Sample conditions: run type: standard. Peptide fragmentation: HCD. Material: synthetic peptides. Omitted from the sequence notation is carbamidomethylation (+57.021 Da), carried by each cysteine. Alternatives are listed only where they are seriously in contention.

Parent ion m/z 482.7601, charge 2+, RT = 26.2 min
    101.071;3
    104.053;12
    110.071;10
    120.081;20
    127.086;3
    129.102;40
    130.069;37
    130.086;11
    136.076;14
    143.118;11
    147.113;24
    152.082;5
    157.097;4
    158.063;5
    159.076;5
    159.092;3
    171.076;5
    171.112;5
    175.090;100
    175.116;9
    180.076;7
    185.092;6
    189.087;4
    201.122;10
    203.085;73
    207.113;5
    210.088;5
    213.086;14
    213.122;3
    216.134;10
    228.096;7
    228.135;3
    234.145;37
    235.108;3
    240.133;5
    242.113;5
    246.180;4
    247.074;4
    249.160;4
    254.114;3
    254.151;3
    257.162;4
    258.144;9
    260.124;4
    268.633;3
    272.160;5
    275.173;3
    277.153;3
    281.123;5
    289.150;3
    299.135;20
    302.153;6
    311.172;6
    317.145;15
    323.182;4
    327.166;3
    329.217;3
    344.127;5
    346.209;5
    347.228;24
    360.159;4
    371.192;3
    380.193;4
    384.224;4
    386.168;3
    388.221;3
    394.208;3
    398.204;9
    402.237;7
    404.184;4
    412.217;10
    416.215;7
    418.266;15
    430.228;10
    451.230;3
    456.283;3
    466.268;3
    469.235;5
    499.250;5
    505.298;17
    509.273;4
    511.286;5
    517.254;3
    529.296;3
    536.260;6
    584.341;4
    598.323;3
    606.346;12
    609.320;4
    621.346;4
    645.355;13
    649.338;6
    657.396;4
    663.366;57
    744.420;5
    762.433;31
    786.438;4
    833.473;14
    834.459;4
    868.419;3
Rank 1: MAVGTSALSK (99%)
Modifications: none | Monoisotopic mass: 963.5059 Da | Mass error: -0.3 ppm | Bonds covered: 9 of 9 | Observed mass: 963.506 Da | Stretches of unproven order: none
Ion assignments:
| m/z | ion |
|---|---|
| 104.053 | imm M |
| 129.102 | y1-H2O |
| 130.086 | y1-NH3 |
| 143.118 | int(AV-CO) |
| 147.113 | y1 |
| 157.097 | int(VG) |
| 159.076 | int(GT) |
| 171.076 | int(TS-H2O) |
| 171.112 | int(AV) |
| 175.090 | a2 |
| 189.087 | int(TS) |
| 201.122 | int(LS) |
| 203.085 | b2 |
| 216.134 | y2-H2O |
| 228.135 | int(AVG) |
| 234.145 | y2 |
| 240.133 | int(VGT-H2O) |
| 242.113 | int(TSA-H2O) |
| 254.151 | int(SAL-H2O) |
| 258.144 | int(VGT) |
| 260.124 | int(TSA) |
| 272.160 | int(SAL) |
| 302.153 | b3 |
| 317.145 | int(GTSA) |
| 323.182 | y7-H2O^2 |
| 329.217 | y3-H2O |
| 347.228 | y3 |
| 418.266 | y4 |
| 505.298 | y5 |
| 606.346 | y6 |
| 645.355 | y7-H2O |
| 663.366 | y7 |
| 744.420 | y8-H2O |
| 762.433 | y8 |
| 833.473 | y9 |